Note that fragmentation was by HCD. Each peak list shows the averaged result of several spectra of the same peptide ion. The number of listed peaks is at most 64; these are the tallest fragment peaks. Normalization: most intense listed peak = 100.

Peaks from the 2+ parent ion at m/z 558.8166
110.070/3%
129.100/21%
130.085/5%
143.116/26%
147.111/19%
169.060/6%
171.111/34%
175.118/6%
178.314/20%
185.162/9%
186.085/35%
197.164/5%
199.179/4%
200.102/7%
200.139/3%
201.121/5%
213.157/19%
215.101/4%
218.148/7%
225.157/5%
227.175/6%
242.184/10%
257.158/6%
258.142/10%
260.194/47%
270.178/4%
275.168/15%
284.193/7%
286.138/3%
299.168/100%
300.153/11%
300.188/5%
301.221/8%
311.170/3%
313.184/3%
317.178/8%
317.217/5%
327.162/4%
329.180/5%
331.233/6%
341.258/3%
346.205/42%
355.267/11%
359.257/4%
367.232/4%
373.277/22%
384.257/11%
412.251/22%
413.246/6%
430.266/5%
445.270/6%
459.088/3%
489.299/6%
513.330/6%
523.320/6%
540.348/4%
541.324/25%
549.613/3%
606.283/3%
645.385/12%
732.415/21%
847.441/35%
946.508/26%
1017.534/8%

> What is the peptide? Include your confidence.
- VAVDSGVTAVAK | confident, 99%

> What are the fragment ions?
| m/z | ion |
|---|---|
| 847.441 | y9 |
| 171.111 | b2 |
| 143.116 | a2 |
| 946.508 | y10 |
| 732.415 | y8 |
| 129.100 | y1-18 |
| 147.111 | y1 |
| 645.385 | y7 |
| 242.184 | a3 |
| 258.142 | GVT internal |
| 218.148 | y2 |
| 489.299 | y5 |
| 300.188 | y3-17 |
| 130.085 | y1-17 |
| 201.121 | y2-17 |
| 317.217 | y3 |
| 329.180 | GVTA internal |
| 270.178 | b3 |
| 200.139 | y2-18 |
| 286.138 | AVD internal |

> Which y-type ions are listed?
y1, y2, y3, y5, y7, y8, y9 and y10.